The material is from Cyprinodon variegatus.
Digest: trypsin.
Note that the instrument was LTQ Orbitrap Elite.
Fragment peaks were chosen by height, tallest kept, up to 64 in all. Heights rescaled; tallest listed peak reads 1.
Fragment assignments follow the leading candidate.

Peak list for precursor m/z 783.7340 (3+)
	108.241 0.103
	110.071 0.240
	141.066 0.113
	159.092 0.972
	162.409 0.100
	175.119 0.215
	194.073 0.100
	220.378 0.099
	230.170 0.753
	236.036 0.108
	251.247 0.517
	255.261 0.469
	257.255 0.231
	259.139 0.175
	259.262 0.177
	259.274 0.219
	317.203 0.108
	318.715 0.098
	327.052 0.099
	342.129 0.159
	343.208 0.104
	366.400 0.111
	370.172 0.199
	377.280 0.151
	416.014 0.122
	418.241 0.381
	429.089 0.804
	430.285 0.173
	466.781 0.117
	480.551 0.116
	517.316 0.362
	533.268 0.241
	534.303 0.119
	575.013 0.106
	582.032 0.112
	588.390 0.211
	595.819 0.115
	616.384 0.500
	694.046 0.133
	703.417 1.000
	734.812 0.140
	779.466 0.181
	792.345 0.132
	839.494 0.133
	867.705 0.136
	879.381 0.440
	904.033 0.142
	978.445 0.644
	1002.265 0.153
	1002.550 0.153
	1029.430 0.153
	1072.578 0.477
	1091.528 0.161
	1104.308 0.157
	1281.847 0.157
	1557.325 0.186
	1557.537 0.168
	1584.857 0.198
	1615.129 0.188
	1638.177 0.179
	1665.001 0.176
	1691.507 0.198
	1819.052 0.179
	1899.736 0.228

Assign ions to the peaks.
  175.119 y1 +R
  418.241 y4 +GSV
  533.268 y5 +D
  792.345 y8 +GSD
  879.381 y9 +S
  978.445 y10 +V
  1091.528 y11 +L
  317.203 b1 +[+229.1629]-S
  430.285 b2 +I
  517.316 b3 +S
  616.384 b4 +V
  703.417 b5 +S
  1072.578 b9
  343.208 y3-H2O
  588.390 a4
  370.172 internal PSGQ
  159.092 immonium W
  230.170 cleaved tag

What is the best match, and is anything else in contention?
[+229.1629]-SISVSPSGQWLVSGSDDGSVR
Match confidence: 99%

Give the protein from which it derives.
Ribosome biogenesis protein BOP1 (BOP1, A0A3Q2DK23), residues 438 to 458.